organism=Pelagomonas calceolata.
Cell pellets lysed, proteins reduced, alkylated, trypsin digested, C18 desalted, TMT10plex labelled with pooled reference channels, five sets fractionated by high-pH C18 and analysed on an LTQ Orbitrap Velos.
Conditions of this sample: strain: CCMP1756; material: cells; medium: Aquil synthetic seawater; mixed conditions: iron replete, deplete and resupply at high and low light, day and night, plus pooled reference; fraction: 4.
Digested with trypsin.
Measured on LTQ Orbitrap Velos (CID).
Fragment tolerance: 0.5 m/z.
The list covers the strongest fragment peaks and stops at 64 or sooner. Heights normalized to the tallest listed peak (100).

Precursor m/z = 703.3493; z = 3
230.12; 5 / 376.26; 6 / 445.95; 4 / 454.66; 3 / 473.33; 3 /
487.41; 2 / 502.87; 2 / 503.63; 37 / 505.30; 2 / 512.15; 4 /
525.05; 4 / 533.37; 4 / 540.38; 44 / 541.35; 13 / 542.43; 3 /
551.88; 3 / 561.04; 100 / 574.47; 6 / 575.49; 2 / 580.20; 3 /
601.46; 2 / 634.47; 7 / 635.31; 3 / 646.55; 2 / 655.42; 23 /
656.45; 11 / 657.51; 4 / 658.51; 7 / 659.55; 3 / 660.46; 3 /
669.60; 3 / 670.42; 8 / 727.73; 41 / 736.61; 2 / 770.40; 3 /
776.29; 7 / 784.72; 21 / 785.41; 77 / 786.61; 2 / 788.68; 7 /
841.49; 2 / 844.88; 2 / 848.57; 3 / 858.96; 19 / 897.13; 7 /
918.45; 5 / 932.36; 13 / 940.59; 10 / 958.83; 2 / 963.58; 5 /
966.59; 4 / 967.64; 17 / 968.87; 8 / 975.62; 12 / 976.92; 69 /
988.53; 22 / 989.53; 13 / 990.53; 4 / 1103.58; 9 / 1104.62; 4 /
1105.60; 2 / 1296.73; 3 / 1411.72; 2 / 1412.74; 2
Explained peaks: {"y4": 540.38, "y5": 655.42, "y6": 770.40, "y7": 841.49, "y8": 988.53, "y9": 1103.58, "y11^2": 788.68, "b3": 533.37, "b4^2": 445.95, "b5^2": 503.63, "b6^2": 561.04, "b7^2": 634.47, "b9^2": 727.73, "b10^2": 784.72, "b12^2": 932.36, "b13^2": 967.64, "a3": 505.30, "y4 isotope": 541.35, "y5 isotope": 656.45, "y8 isotope": 989.53, "y9 isotope": 1104.62}
Leading candidate: [TMT6plex]-SSEK[TMT6plex]DDFADDFFAR - 99%
Monoisotopic mass: 2107.0264 Da
Intensity explained: 55%
Bond coverage: 10 of 13
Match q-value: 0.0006
Source protein: asparagine--tRNA ligase (PCAL00307_LOCUS19690, A0A7S4A5B3)
Protein's organism: Pelagomonas calceolata
Measured neutral mass: 2107.026 Da
Order taken from the database: S1-E3